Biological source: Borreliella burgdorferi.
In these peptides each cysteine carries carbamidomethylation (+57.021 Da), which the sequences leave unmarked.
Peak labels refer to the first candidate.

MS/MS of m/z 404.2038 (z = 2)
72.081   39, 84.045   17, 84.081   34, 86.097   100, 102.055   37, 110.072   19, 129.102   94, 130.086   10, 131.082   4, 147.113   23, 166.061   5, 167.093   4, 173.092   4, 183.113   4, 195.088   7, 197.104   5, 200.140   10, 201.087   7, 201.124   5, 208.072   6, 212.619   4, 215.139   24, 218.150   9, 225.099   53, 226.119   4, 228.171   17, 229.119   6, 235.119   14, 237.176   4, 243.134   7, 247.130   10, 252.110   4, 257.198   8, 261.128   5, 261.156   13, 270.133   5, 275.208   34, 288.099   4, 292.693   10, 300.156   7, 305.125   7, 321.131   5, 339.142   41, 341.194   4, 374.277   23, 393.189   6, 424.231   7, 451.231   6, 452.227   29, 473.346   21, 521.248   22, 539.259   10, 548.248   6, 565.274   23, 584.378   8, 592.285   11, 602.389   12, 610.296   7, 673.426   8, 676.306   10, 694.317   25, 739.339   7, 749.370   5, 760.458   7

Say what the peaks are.
72.081 = imm V | 84.045 = imm E-H2O | 84.081 = imm K-NH3 | 86.097 = imm L/I | 102.055 = imm E | 129.102 = y_1-H2O | 130.086 = y_1-NH3 | 147.113 = y_1 | 215.139 = a_2 | 243.134 = b_2 | 300.156 = b_3 | 339.142 = y_6-NH3++

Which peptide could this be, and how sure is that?
LEGDVM[Oxidation]K
Posterior probability: 0.90
Runners-up: none found

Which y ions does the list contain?
y1.